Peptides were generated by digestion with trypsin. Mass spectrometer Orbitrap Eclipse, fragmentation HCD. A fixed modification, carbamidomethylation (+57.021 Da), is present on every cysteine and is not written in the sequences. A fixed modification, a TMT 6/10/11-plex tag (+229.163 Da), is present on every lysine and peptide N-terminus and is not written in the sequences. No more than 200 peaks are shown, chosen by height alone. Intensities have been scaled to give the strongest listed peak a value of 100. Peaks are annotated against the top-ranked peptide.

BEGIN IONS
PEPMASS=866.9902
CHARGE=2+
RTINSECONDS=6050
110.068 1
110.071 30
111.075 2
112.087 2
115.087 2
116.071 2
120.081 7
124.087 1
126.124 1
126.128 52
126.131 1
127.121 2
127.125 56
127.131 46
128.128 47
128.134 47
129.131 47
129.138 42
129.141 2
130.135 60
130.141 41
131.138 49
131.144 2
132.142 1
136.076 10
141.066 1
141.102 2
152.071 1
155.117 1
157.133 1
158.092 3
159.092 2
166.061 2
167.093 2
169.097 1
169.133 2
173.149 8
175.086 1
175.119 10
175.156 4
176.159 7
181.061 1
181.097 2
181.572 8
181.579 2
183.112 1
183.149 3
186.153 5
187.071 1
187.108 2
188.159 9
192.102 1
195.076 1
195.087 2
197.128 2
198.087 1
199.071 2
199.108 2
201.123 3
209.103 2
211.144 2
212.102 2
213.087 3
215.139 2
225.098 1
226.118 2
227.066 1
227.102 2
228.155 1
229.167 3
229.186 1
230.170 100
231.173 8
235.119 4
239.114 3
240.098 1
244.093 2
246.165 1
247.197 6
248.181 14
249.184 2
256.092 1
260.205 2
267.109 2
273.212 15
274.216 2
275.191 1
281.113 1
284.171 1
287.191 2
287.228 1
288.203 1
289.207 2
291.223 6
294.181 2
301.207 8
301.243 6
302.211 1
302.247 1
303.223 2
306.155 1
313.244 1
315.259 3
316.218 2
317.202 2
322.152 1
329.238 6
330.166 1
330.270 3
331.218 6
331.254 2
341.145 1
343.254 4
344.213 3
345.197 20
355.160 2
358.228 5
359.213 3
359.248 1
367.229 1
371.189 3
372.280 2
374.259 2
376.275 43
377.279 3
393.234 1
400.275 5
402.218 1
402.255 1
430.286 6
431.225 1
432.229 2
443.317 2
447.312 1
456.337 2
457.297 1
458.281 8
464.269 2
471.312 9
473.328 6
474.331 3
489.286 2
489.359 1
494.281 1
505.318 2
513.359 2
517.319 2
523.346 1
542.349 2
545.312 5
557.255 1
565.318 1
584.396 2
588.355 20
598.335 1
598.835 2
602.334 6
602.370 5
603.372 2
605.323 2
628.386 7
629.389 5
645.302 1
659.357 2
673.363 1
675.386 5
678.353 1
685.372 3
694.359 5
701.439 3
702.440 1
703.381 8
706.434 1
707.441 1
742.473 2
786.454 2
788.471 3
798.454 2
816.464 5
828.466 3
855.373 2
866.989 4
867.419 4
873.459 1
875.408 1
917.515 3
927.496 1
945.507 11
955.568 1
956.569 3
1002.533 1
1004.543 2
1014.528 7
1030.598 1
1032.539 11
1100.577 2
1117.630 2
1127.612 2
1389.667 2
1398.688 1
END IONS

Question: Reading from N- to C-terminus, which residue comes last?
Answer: The residue is lysine (K).

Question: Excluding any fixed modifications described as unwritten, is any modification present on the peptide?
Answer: Nope.

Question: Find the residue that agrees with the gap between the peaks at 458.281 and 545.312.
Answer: Observed difference: 87.031. Matching residue: serine (S). Residue mass: 87.032.

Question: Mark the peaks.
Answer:
- 376.275: y1
- 588.355: y3
- 701.439: y4
- 788.471: y5
- 917.515: y6
- 1030.598: y7
- 345.197: b1
- 458.281: b2
- 545.312: b3
- 602.334: b4
- 703.381: b5
- 816.464: b6
- 945.507: b7
- 1032.539: b8
- 359.248: y1-NH3
- 685.372: b5-H2O
- 798.454: b6-H2O
- 927.496: b7-H2O
- 1014.528: b8-H2O
- 1127.612: b9-H2O
- 317.202: a1
- 430.286: a2
- 517.319: a3
- 675.386: a5
- 1004.543: a8
- 866.989: precursor 2+
- 330.166: LES internal
- 230.170: cleaved tag
- 126.124: tag reporter
- 126.128: tag reporter
- 126.131: tag reporter
- 127.121: tag reporter
- 127.125: tag reporter
- 127.131: tag reporter
- 128.128: tag reporter
- 128.134: tag reporter
- 129.131: tag reporter
- 129.138: tag reporter
- 129.141: tag reporter
- 130.135: tag reporter
- 130.141: tag reporter
- 131.138: tag reporter
- 131.144: tag reporter
- 132.142: tag reporter iso1
- 231.173: cleaved tag iso1
- 377.279: y1 iso1
- 702.440: y4 iso1

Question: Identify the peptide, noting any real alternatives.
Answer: DLSGTLESIPDK - high, 99%

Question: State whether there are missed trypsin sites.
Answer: Zero missed sites.